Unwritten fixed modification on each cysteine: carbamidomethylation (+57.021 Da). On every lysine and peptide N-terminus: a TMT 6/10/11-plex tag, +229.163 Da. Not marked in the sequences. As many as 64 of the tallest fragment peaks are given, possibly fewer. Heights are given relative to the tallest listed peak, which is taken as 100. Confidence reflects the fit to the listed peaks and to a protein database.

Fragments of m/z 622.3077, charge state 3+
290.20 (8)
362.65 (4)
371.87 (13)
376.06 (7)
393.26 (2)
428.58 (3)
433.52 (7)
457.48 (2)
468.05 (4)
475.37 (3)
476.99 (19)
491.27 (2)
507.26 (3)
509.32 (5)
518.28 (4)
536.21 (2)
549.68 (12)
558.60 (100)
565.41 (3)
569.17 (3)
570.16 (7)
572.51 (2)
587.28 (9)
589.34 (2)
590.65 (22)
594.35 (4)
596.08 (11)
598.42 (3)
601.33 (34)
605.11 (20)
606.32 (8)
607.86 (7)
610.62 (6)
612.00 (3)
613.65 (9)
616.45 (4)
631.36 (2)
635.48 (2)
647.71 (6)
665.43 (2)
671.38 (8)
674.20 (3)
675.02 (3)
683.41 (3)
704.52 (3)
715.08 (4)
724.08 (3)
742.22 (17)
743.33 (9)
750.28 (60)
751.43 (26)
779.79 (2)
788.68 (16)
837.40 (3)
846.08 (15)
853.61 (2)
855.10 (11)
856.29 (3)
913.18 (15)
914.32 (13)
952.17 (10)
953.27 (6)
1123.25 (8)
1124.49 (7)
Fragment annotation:
y5	605.11
y6 +H	742.22
y6^2+	371.87
y7 +I	855.10
y8 +P	952.17
y8^2+	476.99
y9^2+ +Y	558.60
b2 +YN	507.26
b4 +QD	750.28
b5 +Y	913.18
b7 +PI	1123.25
b9^2+ +HS	674.20
b11^2+ +VE	788.68
b12^2+ +D	846.08
y9-NH3^2+ or y9-H2O^2+	549.68
y6 M+1	743.33
b4 M+1	751.43
y7 M+1	856.29
y8 M+1	953.27
Possible sequences:
#1 YNQDYPIHSVEDR, confident
Modifications: only the fixed ones
Molecular formula: C79[13C]4H122N21[15N]O27
Bond coverage: 9 of 12
Taxon: Homo sapiens
Neutral mass: 1863.901 Da
Residues the ladder does not order: Y1-N2, Q3-D4, V10-E11

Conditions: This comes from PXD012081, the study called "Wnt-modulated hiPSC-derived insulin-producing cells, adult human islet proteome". The sample analysed here came from Homo sapiens. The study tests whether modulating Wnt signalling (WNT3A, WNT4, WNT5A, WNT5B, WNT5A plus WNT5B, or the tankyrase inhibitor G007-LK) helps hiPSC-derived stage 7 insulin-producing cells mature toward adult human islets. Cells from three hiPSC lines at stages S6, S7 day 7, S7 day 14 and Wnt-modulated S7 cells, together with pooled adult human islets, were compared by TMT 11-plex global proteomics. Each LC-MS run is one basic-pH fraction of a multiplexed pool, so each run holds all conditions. The digesting enzyme was trypsin. Fragmentation: CID; instrument: Orbitrap Fusion. MS2 resolution: low (0.5 m/z tolerance).